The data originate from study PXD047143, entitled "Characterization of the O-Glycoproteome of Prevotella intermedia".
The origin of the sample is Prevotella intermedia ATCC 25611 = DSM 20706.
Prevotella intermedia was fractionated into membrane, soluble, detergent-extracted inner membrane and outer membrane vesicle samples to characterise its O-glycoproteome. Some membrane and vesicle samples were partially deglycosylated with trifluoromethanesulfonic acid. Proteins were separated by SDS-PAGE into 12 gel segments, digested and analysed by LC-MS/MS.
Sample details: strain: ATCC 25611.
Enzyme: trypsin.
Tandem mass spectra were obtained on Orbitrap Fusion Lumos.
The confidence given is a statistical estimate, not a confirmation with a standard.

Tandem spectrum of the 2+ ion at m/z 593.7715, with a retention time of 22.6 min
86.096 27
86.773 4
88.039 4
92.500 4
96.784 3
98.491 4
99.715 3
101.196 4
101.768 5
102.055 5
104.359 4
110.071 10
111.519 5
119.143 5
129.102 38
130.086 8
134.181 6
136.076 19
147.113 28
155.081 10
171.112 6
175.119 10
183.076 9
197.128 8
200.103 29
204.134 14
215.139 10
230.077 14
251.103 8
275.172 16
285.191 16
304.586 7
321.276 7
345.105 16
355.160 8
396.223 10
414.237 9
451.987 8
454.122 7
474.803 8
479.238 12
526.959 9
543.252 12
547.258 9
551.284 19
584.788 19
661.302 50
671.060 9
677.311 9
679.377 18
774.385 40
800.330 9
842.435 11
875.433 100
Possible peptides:
1. DNDYKFEAGK (confidence 99%)
Modified residues: none
Chemical formula: C52H75N13O19
Monoisotopic mass: 1185.5302 Da
Precursor mass error: -1.5 ppm
Matched intensity: 30%
Bonds covered: 7 of 9
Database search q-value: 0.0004
Annotation:
- a(1), 88.039
- imm E, 102.055
- y(1)-H2O, 129.102
- y(1)-NH3, 130.086
- imm Y, 136.076
- y(1), 147.113
- y(2), 204.134
- b(2), 230.077
- y(3), 275.172
- b(3), 345.105
- y(8)++, 479.238
- y(5), 551.284
- y(6), 679.377
- y(7), 842.435
Probably co-isolated: AGAITINSNNGR, charge 2, m/z 594.31; its peaks: y(1) 175.119, b(3) 200.103, b(5) 414.237, y(5) 547.258, y(6) 661.302, y(7) 774.385, y(8) 875.433